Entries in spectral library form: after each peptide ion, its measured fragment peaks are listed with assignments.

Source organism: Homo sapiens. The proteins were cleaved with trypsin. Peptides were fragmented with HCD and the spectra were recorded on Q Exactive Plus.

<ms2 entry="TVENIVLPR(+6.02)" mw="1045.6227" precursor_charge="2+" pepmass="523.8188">
<msms>
  <Peak mz="109.102" height="6"/>
  <Peak mz="113.097" height="9"/>
  <Peak mz="115.087" height="18"/>
  <Peak mz="116.071" height="4"/>
  <Peak mz="119.050" height="4"/>
  <Peak mz="120.057" height="27"/>
  <Peak mz="120.081" height="29"/>
  <Peak mz="122.471" height="4"/>
  <Peak mz="129.102" height="12"/>
  <Peak mz="130.065" height="5"/>
  <Peak mz="133.128" height="5"/>
  <Peak mz="134.112" height="4"/>
  <Peak mz="136.076" height="67"/>
  <Peak mz="137.104" height="12"/>
  <Peak mz="137.117" height="24"/>
  <Peak mz="140.070" height="6"/>
  <Peak mz="141.067" height="6"/>
  <Peak mz="143.118" height="4"/>
  <Peak mz="147.044" height="5"/>
  <Peak mz="147.114" height="5"/>
  <Peak mz="151.138" height="8"/>
  <Peak mz="155.128" height="29"/>
  <Peak mz="158.092" height="4"/>
  <Peak mz="159.092" height="6"/>
  <Peak mz="173.129" height="100" ion="a2"/>
  <Peak mz="181.139" height="7" ion="y1"/>
  <Peak mz="185.092" height="7"/>
  <Peak mz="185.127" height="8"/>
  <Peak mz="187.145" height="14"/>
  <Peak mz="192.089" height="54"/>
  <Peak mz="199.183" height="4"/>
  <Peak mz="200.141" height="4"/>
  <Peak mz="201.070" height="5"/>
  <Peak mz="201.124" height="31" ion="b2"/>
  <Peak mz="203.103" height="32"/>
  <Peak mz="220.084" height="11"/>
  <Peak mz="227.084" height="5"/>
  <Peak mz="229.119" height="6"/>
  <Peak mz="231.098" height="13"/>
  <Peak mz="233.094" height="4"/>
  <Peak mz="234.172" height="7"/>
  <Peak mz="237.124" height="40"/>
  <Peak mz="239.089" height="18"/>
  <Peak mz="240.097" height="4"/>
  <Peak mz="242.153" height="4"/>
  <Peak mz="244.094" height="7"/>
  <Peak mz="249.123" height="6"/>
  <Peak mz="252.180" height="54"/>
  <Peak mz="257.126" height="5"/>
  <Peak mz="261.165" height="7" ion="y2-NH3"/>
  <Peak mz="268.211" height="19"/>
  <Peak mz="272.107" height="26"/>
  <Peak mz="278.115" height="5"/>
  <Peak mz="278.193" height="15" ion="y2"/>
  <Peak mz="298.212" height="14"/>
  <Peak mz="300.064" height="4"/>
  <Peak mz="300.104" height="10"/>
  <Peak mz="301.061" height="6"/>
  <Peak mz="302.059" height="4"/>
  <Peak mz="303.129" height="4"/>
  <Peak mz="307.115" height="27"/>
  <Peak mz="367.282" height="7"/>
  <Peak mz="379.248" height="4"/>
  <Peak mz="391.276" height="17" ion="y3"/>
  <Peak mz="407.086" height="5"/>
  <Peak mz="434.181" height="4"/>
  <Peak mz="435.083" height="10"/>
  <Peak mz="437.076" height="4"/>
  <Peak mz="444.210" height="4" ion="b4"/>
  <Peak mz="449.147" height="6"/>
  <Peak mz="459.213" height="4"/>
  <Peak mz="482.267" height="8"/>
  <Peak mz="486.154" height="7"/>
  <Peak mz="490.345" height="30" ion="y4"/>
  <Peak mz="493.654" height="6"/>
  <Peak mz="497.707" height="9"/>
  <Peak mz="506.307" height="8"/>
  <Peak mz="507.298" height="9"/>
  <Peak mz="532.195" height="5"/>
  <Peak mz="539.255" height="5"/>
  <Peak mz="549.250" height="4"/>
  <Peak mz="574.285" height="6"/>
  <Peak mz="598.789" height="7"/>
  <Peak mz="599.290" height="8"/>
  <Peak mz="603.426" height="13" ion="y5"/>
  <Peak mz="613.799" height="5"/>
  <Peak mz="622.298" height="4"/>
  <Peak mz="622.797" height="7"/>
  <Peak mz="631.311" height="9"/>
  <Peak mz="668.390" height="6"/>
  <Peak mz="678.362" height="6"/>
  <Peak mz="717.474" height="21" ion="y6"/>
  <Peak mz="746.369" height="11"/>
  <Peak mz="747.362" height="6"/>
  <Peak mz="751.426" height="13"/>
  <Peak mz="779.426" height="4"/>
  <Peak mz="815.422" height="11"/>
  <Peak mz="828.506" height="5" ion="y7-H2O"/>
  <Peak mz="829.487" height="6" ion="y7-NH3"/>
  <Peak mz="846.513" height="68" ion="y7"/>
</msms>
</ms2>
Probability correct: 0.99

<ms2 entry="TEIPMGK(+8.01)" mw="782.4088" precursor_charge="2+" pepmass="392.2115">
<msms>
  <Peak mz="84.044" height="13" ion="imm E-H2O"/>
  <Peak mz="84.081" height="1"/>
  <Peak mz="86.097" height="55" ion="imm L/I"/>
  <Peak mz="87.055" height="4"/>
  <Peak mz="87.079" height="1"/>
  <Peak mz="88.039" height="2"/>
  <Peak mz="90.095" height="12"/>
  <Peak mz="101.071" height="8"/>
  <Peak mz="102.055" height="6" ion="imm E"/>
  <Peak mz="104.053" height="4" ion="imm M"/>
  <Peak mz="115.051" height="3"/>
  <Peak mz="126.055" height="2"/>
  <Peak mz="126.079" height="8"/>
  <Peak mz="127.087" height="5"/>
  <Peak mz="129.103" height="1"/>
  <Peak mz="136.076" height="2"/>
  <Peak mz="137.104" height="4"/>
  <Peak mz="137.117" height="10" ion="y1-H2O"/>
  <Peak mz="140.071" height="14"/>
  <Peak mz="149.024" height="6"/>
  <Peak mz="153.066" height="2"/>
  <Peak mz="153.102" height="7"/>
  <Peak mz="154.074" height="3"/>
  <Peak mz="155.082" height="4"/>
  <Peak mz="155.127" height="9" ion="y1"/>
  <Peak mz="158.081" height="2"/>
  <Peak mz="159.077" height="3"/>
  <Peak mz="167.082" height="1"/>
  <Peak mz="168.066" height="10"/>
  <Peak mz="169.134" height="2"/>
  <Peak mz="170.045" height="3"/>
  <Peak mz="171.077" height="18"/>
  <Peak mz="171.113" height="2"/>
  <Peak mz="173.129" height="7"/>
  <Peak mz="183.149" height="4" ion="internal IP-CO"/>
  <Peak mz="185.092" height="10"/>
  <Peak mz="186.077" height="1"/>
  <Peak mz="187.072" height="3"/>
  <Peak mz="187.144" height="29"/>
  <Peak mz="194.139" height="8" ion="y2-H2O"/>
  <Peak mz="197.128" height="4"/>
  <Peak mz="201.105" height="14" ion="internal PM-CO"/>
  <Peak mz="203.078" height="2"/>
  <Peak mz="203.084" height="2"/>
  <Peak mz="203.103" height="80" ion="a2"/>
  <Peak mz="203.128" height="2"/>
  <Peak mz="208.160" height="2"/>
  <Peak mz="211.145" height="8" ion="internal IP"/>
  <Peak mz="212.149" height="55" ion="y2"/>
  <Peak mz="213.087" height="6" ion="b2-H2O"/>
  <Peak mz="215.139" height="8" ion="internal EI-CO"/>
  <Peak mz="217.136" height="1"/>
  <Peak mz="219.080" height="29"/>
  <Peak mz="220.623" height="6" ion="y4 2+"/>
  <Peak mz="229.099" height="8" ion="internal PM"/>
  <Peak mz="231.098" height="84" ion="b2"/>
  <Peak mz="231.128" height="2"/>
  <Peak mz="232.142" height="3"/>
  <Peak mz="243.134" height="3" ion="internal EI"/>
  <Peak mz="247.075" height="18"/>
  <Peak mz="252.182" height="2"/>
  <Peak mz="269.170" height="6"/>
  <Peak mz="276.079" height="4"/>
  <Peak mz="286.122" height="8" ion="internal PMG"/>
  <Peak mz="304.132" height="5"/>
  <Peak mz="308.050" height="3"/>
  <Peak mz="309.162" height="2"/>
  <Peak mz="309.202" height="11"/>
  <Peak mz="326.171" height="2" ion="b3-H2O"/>
  <Peak mz="327.177" height="4"/>
  <Peak mz="342.186" height="2" ion="internal IPM"/>
  <Peak mz="343.189" height="26" ion="y3"/>
  <Peak mz="344.186" height="3" ion="b3"/>
  <Peak mz="345.226" height="5"/>
  <Peak mz="350.071" height="13"/>
  <Peak mz="352.682" height="2"/>
  <Peak mz="353.174" height="4"/>
  <Peak mz="366.224" height="32"/>
  <Peak mz="375.068" height="10"/>
  <Peak mz="375.256" height="1"/>
  <Peak mz="399.207" height="2" ion="internal IPMG"/>
  <Peak mz="405.234" height="3"/>
  <Peak mz="422.232" height="8" ion="y4-H2O"/>
  <Peak mz="422.293" height="2"/>
  <Peak mz="423.244" height="16"/>
  <Peak mz="439.247" height="5"/>
  <Peak mz="440.162" height="1"/>
  <Peak mz="440.184" height="2"/>
  <Peak mz="440.242" height="100" ion="y4"/>
  <Peak mz="535.315" height="5"/>
  <Peak mz="536.327" height="4"/>
  <Peak mz="551.290" height="3"/>
  <Peak mz="552.321" height="2"/>
  <Peak mz="553.327" height="34" ion="y5"/>
  <Peak mz="553.436" height="1"/>
  <Peak mz="569.302" height="9"/>
  <Peak mz="582.330" height="2"/>
  <Peak mz="664.362" height="4" ion="y6-H2O"/>
  <Peak mz="668.359" height="2"/>
  <Peak mz="682.372" height="7" ion="y6"/>
</msms>
</ms2>
Probability correct: 0.99

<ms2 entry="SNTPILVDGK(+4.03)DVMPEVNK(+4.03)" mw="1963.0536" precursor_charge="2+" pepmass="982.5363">
<msms>
  <Peak mz="151.138" height="9" ion="y1"/>
  <Peak mz="173.093" height="6"/>
  <Peak mz="183.149" height="26" ion="internal PI-CO"/>
  <Peak mz="202.082" height="50" ion="b2"/>
  <Peak mz="211.144" height="24" ion="internal PI"/>
  <Peak mz="227.103" height="12" ion="internal PE"/>
  <Peak mz="230.144" height="6"/>
  <Peak mz="248.156" height="7" ion="y2-NH3"/>
  <Peak mz="252.098" height="4"/>
  <Peak mz="256.094" height="7"/>
  <Peak mz="257.125" height="12"/>
  <Peak mz="265.181" height="44" ion="y2"/>
  <Peak mz="274.103" height="9"/>
  <Peak mz="275.137" height="8" ion="a3"/>
  <Peak mz="285.121" height="6" ion="b3-H2O"/>
  <Peak mz="303.131" height="26" ion="b3"/>
  <Peak mz="312.194" height="7" ion="internal TPI"/>
  <Peak mz="324.228" height="28" ion="internal PIL"/>
  <Peak mz="326.172" height="13" ion="internal PEV"/>
  <Peak mz="343.107" height="5"/>
  <Peak mz="356.158" height="19"/>
  <Peak mz="364.246" height="18" ion="y3"/>
  <Peak mz="382.174" height="6" ion="b4-H2O"/>
  <Peak mz="383.156" height="5" ion="b4-NH3"/>
  <Peak mz="387.138" height="7"/>
  <Peak mz="395.300" height="6"/>
  <Peak mz="400.182" height="6" ion="b4"/>
  <Peak mz="414.145" height="19"/>
  <Peak mz="423.298" height="10" ion="internal PILV"/>
  <Peak mz="440.217" height="7" ion="internal PEVN"/>
  <Peak mz="441.205" height="5"/>
  <Peak mz="485.208" height="5"/>
  <Peak mz="495.259" height="7" ion="b5-H2O"/>
  <Peak mz="496.245" height="8" ion="b5-NH3"/>
  <Peak mz="511.251" height="5"/>
  <Peak mz="513.199" height="6"/>
  <Peak mz="513.283" height="6"/>
  <Peak mz="514.217" height="5"/>
  <Peak mz="538.323" height="14" ion="internal PILVD"/>
  <Peak mz="573.321" height="8" ion="y5-NH3"/>
  <Peak mz="586.324" height="6"/>
  <Peak mz="589.336" height="5"/>
  <Peak mz="590.345" height="100" ion="y5"/>
  <Peak mz="608.346" height="20" ion="b6-H2O"/>
  <Peak mz="609.327" height="10" ion="b6-NH3"/>
  <Peak mz="610.321" height="8"/>
  <Peak mz="612.306" height="5"/>
  <Peak mz="626.353" height="10" ion="b6"/>
  <Peak mz="650.317" height="6"/>
  <Peak mz="704.360" height="5" ion="y6-NH3"/>
  <Peak mz="707.411" height="10" ion="b7-H2O"/>
  <Peak mz="712.387" height="5"/>
  <Peak mz="721.389" height="20" ion="y6"/>
  <Peak mz="725.424" height="10" ion="b7"/>
  <Peak mz="726.409" height="11" ion="y13 2+"/>
  <Peak mz="749.395" height="6"/>
  <Peak mz="750.386" height="6"/>
  <Peak mz="820.450" height="6" ion="y7"/>
  <Peak mz="822.454" height="7" ion="y15-H2O 2+"/>
  <Peak mz="830.981" height="8"/>
  <Peak mz="831.474" height="66" ion="y15 2+"/>
  <Peak mz="862.465" height="10"/>
  <Peak mz="872.999" height="7" ion="y16-H2O 2+"/>
  <Peak mz="882.001" height="14" ion="y16 2+"/>
  <Peak mz="918.384" height="8"/>
  <Peak mz="935.481" height="19" ion="y8"/>
  <Peak mz="939.503" height="5"/>
  <Peak mz="941.551" height="6"/>
  <Peak mz="973.520" height="7" ion="prec-H2O 2+"/>
  <Peak mz="975.470" height="7"/>
  <Peak mz="978.605" height="15"/>
  <Peak mz="1067.621" height="5" ion="y9"/>
  <Peak mz="1072.592" height="16"/>
  <Peak mz="1074.538" height="6"/>
  <Peak mz="1119.439" height="7"/>
  <Peak mz="1124.628" height="29" ion="y10"/>
  <Peak mz="1127.573" height="7" ion="b11-NH3"/>
  <Peak mz="1144.628" height="5" ion="b11"/>
  <Peak mz="1187.654" height="5"/>
  <Peak mz="1221.640" height="5" ion="y11-H2O"/>
  <Peak mz="1222.643" height="8" ion="y11-NH3"/>
  <Peak mz="1238.640" height="10"/>
  <Peak mz="1239.648" height="60" ion="y11"/>
  <Peak mz="1243.699" height="6" ion="b12"/>
  <Peak mz="1244.697" height="8" ion="b12 isotope"/>
  <Peak mz="1298.705" height="5"/>
  <Peak mz="1320.706" height="7" ion="y12-H2O"/>
  <Peak mz="1336.720" height="7"/>
  <Peak mz="1337.722" height="15"/>
  <Peak mz="1338.719" height="53" ion="y12"/>
  <Peak mz="1357.698" height="7" ion="b13-NH3"/>
  <Peak mz="1374.712" height="19" ion="b13"/>
  <Peak mz="1397.758" height="7"/>
  <Peak mz="1441.681" height="6"/>
  <Peak mz="1442.685" height="6"/>
  <Peak mz="1450.791" height="15"/>
  <Peak mz="1451.808" height="34" ion="y13"/>
  <Peak mz="1564.882" height="8" ion="y14"/>
  <Peak mz="1600.813" height="8" ion="b15"/>
  <Peak mz="1661.942" height="28" ion="y15"/>
</msms>
</ms2>
Probability correct: 0.99